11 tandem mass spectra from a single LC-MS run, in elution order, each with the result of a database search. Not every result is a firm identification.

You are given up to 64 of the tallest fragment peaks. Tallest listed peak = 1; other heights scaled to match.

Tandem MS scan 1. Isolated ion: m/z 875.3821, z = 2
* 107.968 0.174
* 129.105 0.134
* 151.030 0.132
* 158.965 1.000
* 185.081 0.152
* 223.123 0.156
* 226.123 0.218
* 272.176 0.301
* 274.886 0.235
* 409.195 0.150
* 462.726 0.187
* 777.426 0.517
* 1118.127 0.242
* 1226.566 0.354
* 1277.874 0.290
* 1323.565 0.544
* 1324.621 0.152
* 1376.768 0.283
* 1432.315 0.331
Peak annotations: y2+ +PR (272.176) | y12+ (1323.565)
Peptide matches:
* GSGPQPSPVSSQDSS[Phospho]PR [uncertain, 40%]
* GSGPQPSPVSS[Phospho]QDSSPR [outside chance, 5%]
* GSGPQPSPVSSQDS[Phospho]SPR [outside chance, 5%]
* GSGPQPSPVS[Phospho]SQDSSPR [outside chance, 5%]
Localization is not certain.
Precursor neutral mass: 1748.750 Da

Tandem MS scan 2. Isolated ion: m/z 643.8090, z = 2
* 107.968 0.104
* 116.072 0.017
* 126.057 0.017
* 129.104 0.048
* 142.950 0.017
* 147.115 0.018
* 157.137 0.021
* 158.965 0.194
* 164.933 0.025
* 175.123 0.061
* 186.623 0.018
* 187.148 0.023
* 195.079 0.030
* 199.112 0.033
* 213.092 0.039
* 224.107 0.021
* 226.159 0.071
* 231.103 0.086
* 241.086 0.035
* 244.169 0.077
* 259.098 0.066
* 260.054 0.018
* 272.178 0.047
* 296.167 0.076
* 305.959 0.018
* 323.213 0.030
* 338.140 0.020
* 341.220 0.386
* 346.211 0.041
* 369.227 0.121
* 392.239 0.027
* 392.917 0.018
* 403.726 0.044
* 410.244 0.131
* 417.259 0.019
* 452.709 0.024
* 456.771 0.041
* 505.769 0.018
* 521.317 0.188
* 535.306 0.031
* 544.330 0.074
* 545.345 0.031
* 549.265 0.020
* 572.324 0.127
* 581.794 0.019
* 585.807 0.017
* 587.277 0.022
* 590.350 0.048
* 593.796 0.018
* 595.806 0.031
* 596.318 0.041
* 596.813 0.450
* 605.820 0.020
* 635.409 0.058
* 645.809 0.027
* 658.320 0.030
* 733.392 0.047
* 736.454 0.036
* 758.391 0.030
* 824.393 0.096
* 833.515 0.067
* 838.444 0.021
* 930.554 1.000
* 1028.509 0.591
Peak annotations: y1+ +K (147.115) | y2+ +P (244.169) | y3+ +P (341.220) | y9+ (1028.509) | y1-H2O+ (129.104) | y4-H3PO4+ (410.244) | y9-H3PO4+ (930.554) | b2-H2O+ (241.086) | b3-H2O+ (338.140)
Peptide matches:
* EEPPTPKS[Phospho]PPK [probable, 90%]
Bond coverage: 4 of 10; Source protein: Formin-like protein 1 (Fmnl1, Q9JL26); Precursor neutral mass: 1285.603 Da

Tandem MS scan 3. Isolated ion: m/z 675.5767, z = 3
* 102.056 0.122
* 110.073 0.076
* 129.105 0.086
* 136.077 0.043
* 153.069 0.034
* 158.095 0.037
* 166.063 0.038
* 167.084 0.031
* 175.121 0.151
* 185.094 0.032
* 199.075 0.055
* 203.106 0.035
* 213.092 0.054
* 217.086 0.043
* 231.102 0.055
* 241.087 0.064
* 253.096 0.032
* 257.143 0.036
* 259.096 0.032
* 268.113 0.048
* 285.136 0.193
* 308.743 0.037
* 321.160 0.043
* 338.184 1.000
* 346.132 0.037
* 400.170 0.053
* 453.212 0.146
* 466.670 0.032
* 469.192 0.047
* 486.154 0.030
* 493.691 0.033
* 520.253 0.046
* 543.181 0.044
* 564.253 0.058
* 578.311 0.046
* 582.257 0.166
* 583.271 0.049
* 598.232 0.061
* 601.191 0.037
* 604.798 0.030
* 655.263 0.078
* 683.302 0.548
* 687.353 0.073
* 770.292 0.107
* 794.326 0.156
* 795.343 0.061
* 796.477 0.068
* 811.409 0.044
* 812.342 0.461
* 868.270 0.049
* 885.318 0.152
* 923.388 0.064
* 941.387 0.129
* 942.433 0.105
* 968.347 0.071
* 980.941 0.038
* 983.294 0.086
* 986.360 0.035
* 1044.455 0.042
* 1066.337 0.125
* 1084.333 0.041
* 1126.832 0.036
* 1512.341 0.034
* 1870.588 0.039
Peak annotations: y1+ +R (175.121) | y2+ +Y (338.184) | y3+ +D (453.212) | y4+ +E (582.257) | y5+ +T (683.302) | y6+ +E (812.342) | y7+ +E (941.387) | b2+ +FH (285.136) | b3+ +D (400.170) | b8+ (983.294) | b9+ +T (1084.333) | y1-NH3+ (158.095) | y2-NH3+ (321.160) | y4-H2O+ (564.253) | y6-H2O+ (794.326) | y7-H2O+ (923.388) | b4-H3PO4+ (469.192) | b5-H3PO4+ (598.232) | b8-H3PO4+ (885.318) | b9-H3PO4+ (986.360) | b9-H2O+ (1066.337) | a2+ (257.143) | HD internal (253.096) | EE internal (259.096) | imm E (102.056) | imm H (110.073) | imm Y (136.077)
Peptide matches:
* FHDS[Phospho]EGDDTEETEDYR [secure, 99%]
Bond coverage: 10 of 15; Source protein: Bcl-2-associated transcription factor 1 (Bclaf1, Q8K019); Precursor neutral mass: 2023.708 Da

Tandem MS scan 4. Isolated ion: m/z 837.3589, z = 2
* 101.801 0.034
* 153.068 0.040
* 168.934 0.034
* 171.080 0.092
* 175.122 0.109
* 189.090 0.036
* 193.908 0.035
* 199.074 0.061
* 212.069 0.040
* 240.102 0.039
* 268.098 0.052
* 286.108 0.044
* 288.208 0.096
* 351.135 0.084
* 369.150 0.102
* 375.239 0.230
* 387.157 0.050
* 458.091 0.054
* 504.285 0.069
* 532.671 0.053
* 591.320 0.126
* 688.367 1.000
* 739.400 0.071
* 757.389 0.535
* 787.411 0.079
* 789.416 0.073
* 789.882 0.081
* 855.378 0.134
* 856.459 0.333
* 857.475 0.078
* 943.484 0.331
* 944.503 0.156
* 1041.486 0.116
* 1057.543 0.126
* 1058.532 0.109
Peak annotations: y1+ +R (175.122) | y2+ +L (288.208) | y3+ +S (375.239) | y4+ +E (504.285) | y5+ +S (591.320) | y6+ +P (688.367) | y7+ +S[Phospho] (855.378) | y9+ +SV (1041.486) | y7-H3PO4+ (757.389) | y8-H3PO4+ (856.459) | y10-H3PO4+ (1057.543) | b2-H2O+ (199.074) | b3-H2O+ (286.108) | b4-H2O+ (387.157) | a2+ (189.090)
Peptide matches:
* ESSTNNSVS[Phospho]PSESLR [secure, 99%]
Bond coverage: 8 of 14; Source protein: Transducin-like enhancer protein 3 (Tle3, Q08122); Precursor neutral mass: 1672.703 Da

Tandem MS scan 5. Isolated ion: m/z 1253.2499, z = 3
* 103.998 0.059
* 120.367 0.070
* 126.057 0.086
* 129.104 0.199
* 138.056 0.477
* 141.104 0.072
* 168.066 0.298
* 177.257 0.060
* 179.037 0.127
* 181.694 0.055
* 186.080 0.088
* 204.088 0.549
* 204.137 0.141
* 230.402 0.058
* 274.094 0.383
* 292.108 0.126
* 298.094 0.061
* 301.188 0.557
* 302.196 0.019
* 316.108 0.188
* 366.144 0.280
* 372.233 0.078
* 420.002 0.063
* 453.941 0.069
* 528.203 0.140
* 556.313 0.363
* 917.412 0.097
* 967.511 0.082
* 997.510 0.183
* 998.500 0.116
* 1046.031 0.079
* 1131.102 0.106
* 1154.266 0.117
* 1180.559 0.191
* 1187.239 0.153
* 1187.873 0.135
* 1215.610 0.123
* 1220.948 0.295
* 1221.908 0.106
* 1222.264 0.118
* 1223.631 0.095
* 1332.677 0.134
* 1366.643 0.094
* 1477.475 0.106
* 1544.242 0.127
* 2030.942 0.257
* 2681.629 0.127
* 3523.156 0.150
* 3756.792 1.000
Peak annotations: y2+ +GK (204.137) | y3+ +P (301.188) | y4+ +A (372.233) | y6+ +PS (556.313) | y10+ (997.510) | y19+ (2030.942) | y1-H2O+ (129.104) | y21-H3PO4++ (1046.031)
Peptide matches:
* AKPAAQSEEETATSPAASPTPQSAERS[Phospho]PSQEPSAPGK [outside chance, 35%]
* AKPAAQSEEETATSPAASPT[Phospho]PQSAERSPSQEPSAPGK [outside chance, 5%]
* AKPAAQSEEETATSPAASPTPQS[Phospho]AERSPSQEPSAPGK [outside chance, 5%]
* AKPAAQSEEETATSPAAS[Phospho]PTPQSAERSPSQEPSAPGK [outside chance, 5%]
Localization is not certain.
Precursor neutral mass: 3756.728 Da

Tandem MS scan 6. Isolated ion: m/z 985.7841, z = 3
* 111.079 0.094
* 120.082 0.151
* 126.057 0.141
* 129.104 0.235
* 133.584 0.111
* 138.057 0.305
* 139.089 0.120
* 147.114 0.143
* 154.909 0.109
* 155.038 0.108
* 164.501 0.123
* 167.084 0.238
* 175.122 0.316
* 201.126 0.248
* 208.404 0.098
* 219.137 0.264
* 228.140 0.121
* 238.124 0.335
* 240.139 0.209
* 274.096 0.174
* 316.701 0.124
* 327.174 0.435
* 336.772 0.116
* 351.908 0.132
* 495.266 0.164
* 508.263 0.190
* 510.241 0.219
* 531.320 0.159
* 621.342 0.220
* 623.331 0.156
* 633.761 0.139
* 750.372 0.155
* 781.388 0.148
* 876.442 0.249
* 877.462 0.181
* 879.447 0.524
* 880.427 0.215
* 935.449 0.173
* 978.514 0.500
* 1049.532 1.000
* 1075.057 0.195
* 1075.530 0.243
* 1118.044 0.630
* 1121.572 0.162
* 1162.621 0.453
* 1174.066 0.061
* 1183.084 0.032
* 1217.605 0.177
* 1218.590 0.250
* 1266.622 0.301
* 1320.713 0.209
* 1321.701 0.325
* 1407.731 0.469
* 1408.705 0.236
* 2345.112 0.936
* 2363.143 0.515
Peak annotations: y1+ +R (175.122) | y4+ +GFE (508.263) | y5+ +L (621.342) | y6+ +E (750.372) | y8+ +VE (978.514) | y9+ +A (1049.532) | y10+ +L (1162.621) | y12+ +SA (1320.713) | y13+ +S (1407.731) | y20++ (1118.044) | y21+ +Q (2363.143) | y22++ +A (1217.605) | b2+ +IS (201.126) | y21-H2O+ (2345.112) | b3-H2O+ (240.139) | b4-H3PO4+ (327.174) | b6-H3PO4+ (495.266) | b7-H3PO4+ (623.331) | imm F (120.082)
Peptide matches:
* ISGS[Phospho]PAQSSC[Carbamidomethyl]QVEHSSALAVEELGFER [uncertain, 55%]
Precursor neutral mass: 2954.330 Da

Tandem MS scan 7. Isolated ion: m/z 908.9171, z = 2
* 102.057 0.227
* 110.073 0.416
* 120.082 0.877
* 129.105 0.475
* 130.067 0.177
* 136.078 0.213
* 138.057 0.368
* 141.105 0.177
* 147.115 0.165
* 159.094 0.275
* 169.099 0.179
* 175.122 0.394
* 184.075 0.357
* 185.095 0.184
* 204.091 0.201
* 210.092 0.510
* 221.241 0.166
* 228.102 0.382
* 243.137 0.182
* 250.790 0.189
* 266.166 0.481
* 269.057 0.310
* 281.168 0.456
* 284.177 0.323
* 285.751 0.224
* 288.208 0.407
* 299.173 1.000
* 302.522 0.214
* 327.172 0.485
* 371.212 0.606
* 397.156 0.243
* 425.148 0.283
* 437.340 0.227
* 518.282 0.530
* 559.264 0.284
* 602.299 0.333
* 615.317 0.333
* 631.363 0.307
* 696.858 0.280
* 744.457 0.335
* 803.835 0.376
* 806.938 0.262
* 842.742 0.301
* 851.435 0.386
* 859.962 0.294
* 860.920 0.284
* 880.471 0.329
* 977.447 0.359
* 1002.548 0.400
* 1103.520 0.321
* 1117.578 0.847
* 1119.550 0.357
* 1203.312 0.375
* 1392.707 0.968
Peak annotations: y1+ +K (147.115) | y2+ +H (284.177) | y3+ +S (371.212) | y4+ +F (518.282) | y5+ +L (631.363) | y6+ +L (744.457) | y8+ +EE (1002.548) | y9+ +D (1117.578) | y11+ +FQ (1392.707) | y11++ (696.858) | b2+ +ST[Phospho] (269.057) | b4+ +GV (425.148) | y1-H2O+ (129.105) | y2-H2O+ (266.166) | b3-H3PO4+ (228.102) | b4-H3PO4+ (327.172) | b6-H3PO4+ (602.299) | a4+ (397.156) | imm E (102.057) | imm H (110.073) | imm F (120.082)
Peptide matches:
* ST[Phospho]GVFQDEELLFSHK [uncertain, 60%]
* S[Phospho]TGVFQDEELLFSHK [uncertain, 40%]
Localization is not certain.
Source protein: WASH complex subunit 2 (Washc2, Q6PGL7); Precursor neutral mass: 1815.820 Da

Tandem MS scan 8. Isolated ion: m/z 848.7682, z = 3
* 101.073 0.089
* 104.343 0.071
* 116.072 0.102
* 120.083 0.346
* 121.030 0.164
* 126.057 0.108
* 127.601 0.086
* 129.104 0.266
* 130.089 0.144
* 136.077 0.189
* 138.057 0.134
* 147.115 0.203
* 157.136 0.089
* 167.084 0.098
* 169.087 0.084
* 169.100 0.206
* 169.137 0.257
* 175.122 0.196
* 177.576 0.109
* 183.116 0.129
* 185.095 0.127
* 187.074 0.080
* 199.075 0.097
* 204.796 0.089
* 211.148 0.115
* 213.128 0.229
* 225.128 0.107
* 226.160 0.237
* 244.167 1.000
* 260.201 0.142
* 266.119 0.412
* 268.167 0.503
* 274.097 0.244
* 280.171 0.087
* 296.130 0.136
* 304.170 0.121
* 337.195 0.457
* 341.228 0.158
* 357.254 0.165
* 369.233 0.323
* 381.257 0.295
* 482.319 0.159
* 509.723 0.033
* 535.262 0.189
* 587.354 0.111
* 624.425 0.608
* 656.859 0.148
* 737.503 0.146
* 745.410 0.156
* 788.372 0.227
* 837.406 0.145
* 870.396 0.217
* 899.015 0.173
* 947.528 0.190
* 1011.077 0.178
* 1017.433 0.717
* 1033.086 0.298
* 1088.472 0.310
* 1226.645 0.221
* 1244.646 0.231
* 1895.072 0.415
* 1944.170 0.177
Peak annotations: y1+ +K (147.115) | y2+ +P (244.167) | y3+ +I (357.254) | y6+ +PAV (624.425) | y7+ +I (737.503) | y16++ (899.015) | y17++ +P (947.528) | b2+ +EG (187.074) | y1-H2O+ (129.104) | y1-NH3+ (130.089) | y2-H2O+ (226.160) | b3-H2O+ (266.119) | imm Q (101.073) | imm F (120.083)
Peptide matches:
* EGPVTS[Phospho]PPFRDSEQTVIPAVIPK [favoured, 80%]
* EGPVT[Phospho]SPPFRDSEQTVIPAVIPK [outside chance, 10%]
Localization is not certain.
Source protein: Serine/threonine-protein kinase WNK1 (Wnk1, P83741); Precursor neutral mass: 2543.283 Da

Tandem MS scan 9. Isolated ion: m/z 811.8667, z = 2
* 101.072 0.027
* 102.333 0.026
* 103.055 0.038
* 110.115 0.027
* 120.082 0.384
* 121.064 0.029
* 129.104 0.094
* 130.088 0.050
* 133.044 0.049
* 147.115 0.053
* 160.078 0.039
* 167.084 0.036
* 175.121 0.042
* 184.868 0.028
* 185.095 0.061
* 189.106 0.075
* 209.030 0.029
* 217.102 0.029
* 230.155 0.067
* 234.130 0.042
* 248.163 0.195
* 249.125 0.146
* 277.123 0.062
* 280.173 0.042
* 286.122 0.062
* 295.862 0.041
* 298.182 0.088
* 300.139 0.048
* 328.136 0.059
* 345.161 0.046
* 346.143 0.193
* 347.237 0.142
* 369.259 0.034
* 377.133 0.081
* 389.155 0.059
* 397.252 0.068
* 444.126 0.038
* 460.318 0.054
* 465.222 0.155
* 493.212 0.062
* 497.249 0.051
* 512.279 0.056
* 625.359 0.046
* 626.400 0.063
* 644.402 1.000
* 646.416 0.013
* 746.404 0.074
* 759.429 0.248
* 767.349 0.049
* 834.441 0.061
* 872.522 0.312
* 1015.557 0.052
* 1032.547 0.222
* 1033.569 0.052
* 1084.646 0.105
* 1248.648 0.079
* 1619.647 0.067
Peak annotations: y1+ +K (147.115) | y2+ +T (248.163) | y3+ +V (347.237) | y4+ +L (460.318) | y6+ +PS (644.402) | y7+ +D (759.429) | y8+ +L (872.522) | y9+ +C[Carbamidomethyl] (1032.547) | b2+ +FE (277.123) | b3+ +S[Phospho] (444.126) | y1-H2O+ (129.104) | y1-NH3+ (130.088) | y2-H2O+ (230.155) | y6-H2O+ (626.400) | y11-H3PO4+ (1248.648) | b3-H3PO4+ (346.143) | b4-H3PO4+ (493.212) | a2+ (249.125) | PS-H2O internal (167.084) | PS internal (185.095) | C[Carbamidomethyl]LD internal (389.155) | imm F (120.082) | imm C(cam) (133.044)
Peptide matches:
* FES[Phospho]FC[Carbamidomethyl]LDPSLVTK [secure, 99%]
Bond coverage: 10 of 12; Source protein: Signal recognition particle subunit SRP68 (Srp68, Q8BMA6); Precursor neutral mass: 1621.719 Da

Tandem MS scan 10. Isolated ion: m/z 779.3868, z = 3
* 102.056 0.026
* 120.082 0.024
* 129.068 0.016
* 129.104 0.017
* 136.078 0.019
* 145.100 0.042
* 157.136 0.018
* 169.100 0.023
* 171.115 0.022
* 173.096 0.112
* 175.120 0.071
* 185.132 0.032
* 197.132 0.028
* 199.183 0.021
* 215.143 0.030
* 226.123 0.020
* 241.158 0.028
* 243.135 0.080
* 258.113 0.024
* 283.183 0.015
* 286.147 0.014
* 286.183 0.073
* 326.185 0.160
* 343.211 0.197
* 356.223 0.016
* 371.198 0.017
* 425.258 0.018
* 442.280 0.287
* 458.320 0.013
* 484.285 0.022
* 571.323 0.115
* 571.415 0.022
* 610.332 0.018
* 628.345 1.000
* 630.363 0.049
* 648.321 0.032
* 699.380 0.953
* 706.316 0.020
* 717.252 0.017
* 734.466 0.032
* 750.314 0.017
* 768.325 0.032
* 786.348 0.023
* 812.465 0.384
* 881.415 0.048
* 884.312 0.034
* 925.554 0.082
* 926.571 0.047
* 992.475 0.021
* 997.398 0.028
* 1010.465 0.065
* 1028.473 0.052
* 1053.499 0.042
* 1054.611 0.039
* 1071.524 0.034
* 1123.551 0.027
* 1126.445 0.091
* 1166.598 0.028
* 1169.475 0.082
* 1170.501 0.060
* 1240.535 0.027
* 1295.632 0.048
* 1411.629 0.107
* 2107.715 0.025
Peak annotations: y1+ +R (175.120) | y3+ +PA (343.211) | y4+ +V (442.280) | y5+ +E (571.323) | y6+ +G (628.345) | y7+ +A (699.380) | y8+ +L (812.465) | y9+ +L (925.554) | y10+ +E (1054.611) | b2+ +TA (173.096) | b3+ +L (286.183) | b5+ +PT (484.285) | b12+ (1169.475) | b14+ +LE (1411.629) | y3-NH3+ (326.185) | y4-NH3+ (425.258) | y6-H2O+ (610.332) | a2+ (145.100) | EL internal (243.135) | LEL internal (356.223) | imm E (102.056)
Peptide matches:
* TALPTSGSS[Phospho]TGELELLAGEVPAR [outside chance, 30%]
* TALPTSGS[Phospho]STGELELLAGEVPAR [outside chance, 30%]
* TALPTS[Phospho]GSSTGELELLAGEVPAR [outside chance, 15%]
* TALPTSGSST[Phospho]GELELLAGEVPAR [outside chance, 15%]
Localization is not certain.
Source protein: Epsin-1 (Epn1, Q80VP1); Precursor neutral mass: 2335.139 Da

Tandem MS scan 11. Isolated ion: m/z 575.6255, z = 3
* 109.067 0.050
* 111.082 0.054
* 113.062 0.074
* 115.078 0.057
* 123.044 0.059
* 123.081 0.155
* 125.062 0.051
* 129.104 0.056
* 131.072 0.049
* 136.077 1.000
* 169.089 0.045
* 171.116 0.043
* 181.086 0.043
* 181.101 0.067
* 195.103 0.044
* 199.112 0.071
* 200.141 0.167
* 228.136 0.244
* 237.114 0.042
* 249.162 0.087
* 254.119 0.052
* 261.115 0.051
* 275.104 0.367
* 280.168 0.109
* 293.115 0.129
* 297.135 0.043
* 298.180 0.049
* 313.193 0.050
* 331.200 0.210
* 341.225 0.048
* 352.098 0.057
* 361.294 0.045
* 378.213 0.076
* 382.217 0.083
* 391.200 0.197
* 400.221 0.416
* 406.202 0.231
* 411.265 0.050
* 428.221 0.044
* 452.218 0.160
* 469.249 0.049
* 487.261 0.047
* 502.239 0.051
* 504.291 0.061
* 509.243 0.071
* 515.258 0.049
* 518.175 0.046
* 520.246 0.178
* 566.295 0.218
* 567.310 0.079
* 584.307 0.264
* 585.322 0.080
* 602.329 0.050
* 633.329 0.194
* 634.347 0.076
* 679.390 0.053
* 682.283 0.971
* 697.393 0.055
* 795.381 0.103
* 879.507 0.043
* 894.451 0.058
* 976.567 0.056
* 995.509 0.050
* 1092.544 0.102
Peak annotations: y3+ +PSK (331.200) | y6+ +PSS[Phospho] (682.283) | y7+ +L (795.381) | y8+ +V (894.451) | y10+ +PT (1092.544) | b2+ +[Acetyl]-SY (293.115) | b3+ +I (406.202) | b4+ +N (520.246) | b5+ +L (633.329) | y1-H2O+ (129.104) | y3-H2O+ (313.193) | y4-H3PO4+ (400.221) | y5-H3PO4+ (487.261) | y6-H3PO4+ (584.307) | y7-H3PO4+ (697.393) | b2-H2O+ (275.104) | b4-H2O+ (502.239) | IN-CO internal (200.141) | IN internal (228.136) | PTV-H2O internal (280.168) | PTV internal (298.180) | YIN internal (391.200) | LPTV internal (411.265) | imm Y (136.077)
Peptide matches:
* [Acetyl]-SYINLPTVLPSS[Phospho]PSK [probable, 85%]
* [Acetyl]-SYINLPTVLPS[Phospho]SPSK [outside chance, 5%]
Localization is not certain.
Bond coverage: 8 of 14; Source protein: Thymidine kinase, cytosolic (Tk1, P04184); Precursor neutral mass: 1723.855 Da

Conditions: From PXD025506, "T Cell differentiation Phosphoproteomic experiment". Source species: Mus musculus. The study asks how T cell receptor, TGF-beta receptor and IL-6 receptor signals combine to shape early kinase signalling during regulatory T cell versus Th17 induction. D10.G4.1 mouse CD4+ T cells were left unactivated or stimulated for 10 min with combinations of CD3/CD28 beads, TGF-beta1 and IL-6 (four biological replicates), and phosphopeptides were quantified label-free. Sample conditions: strain: D10.G4.1 T cell line; material: CD4+ T cells; time: 10 min; medium: RPMI 1640 with 10% fetal bovine serum and IL-2; extract: Fe-NTA phosphopeptide enrichment of tryptic digest. Enzyme used for proteolysis: trypsin. MS instrument: Q Exactive HF.